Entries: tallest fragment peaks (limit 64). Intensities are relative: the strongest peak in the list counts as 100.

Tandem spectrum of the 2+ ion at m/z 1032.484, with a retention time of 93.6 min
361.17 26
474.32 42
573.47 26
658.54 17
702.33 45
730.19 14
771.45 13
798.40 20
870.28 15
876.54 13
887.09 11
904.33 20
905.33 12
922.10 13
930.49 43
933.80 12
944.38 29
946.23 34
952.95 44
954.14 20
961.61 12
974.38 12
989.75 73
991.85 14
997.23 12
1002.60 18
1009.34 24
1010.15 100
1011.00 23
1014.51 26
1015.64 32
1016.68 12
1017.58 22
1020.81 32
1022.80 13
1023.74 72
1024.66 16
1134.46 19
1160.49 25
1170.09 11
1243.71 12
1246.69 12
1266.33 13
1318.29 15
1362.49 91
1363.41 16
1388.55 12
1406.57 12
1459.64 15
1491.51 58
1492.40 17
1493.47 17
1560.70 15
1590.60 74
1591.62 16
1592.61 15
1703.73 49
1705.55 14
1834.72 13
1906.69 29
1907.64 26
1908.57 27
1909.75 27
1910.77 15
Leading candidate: (+229.16)-MIVEC(+125.05)VMNNATC(+125.05)TR
Certainty: very strong, 99%
Mods: a TMT 6/10/11-plex tag on the N-terminus, N-ethylmaleimide on C5 and N-ethylmaleimide on C12; Matched intensity: 41%; Bonds covered: 9 of 13; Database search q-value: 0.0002; Species: Mus musculus; Observed mass: 2062.953 Da; Order not fixed by the main ion series: V6-M7, C12-R14
Ions assigned: y7 (904.33); y9 (1134.46); y10 (1362.49); y11 (1491.51); y12 (1590.60); y13 (1703.73); b1 (361.17); b2 (474.32); b4 (702.33); b5 (930.49); b7 (1160.49); b9 (1388.55); b10 (1459.64); b11 (1560.70); prec-H2O^2 (1023.74); y7 iso1 (905.33); y10 iso1 (1363.41); y11 iso1 (1492.40); y12 iso1 (1591.62)

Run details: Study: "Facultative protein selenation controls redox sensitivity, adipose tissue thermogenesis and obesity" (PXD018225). The biological material was derived from Mus musculus. Digestion: trypsin. Fragment spectra were generated by CID and measured on LTQ Orbitrap Velos. Fragment masses are of low resolution, good to about 0.5 m/z.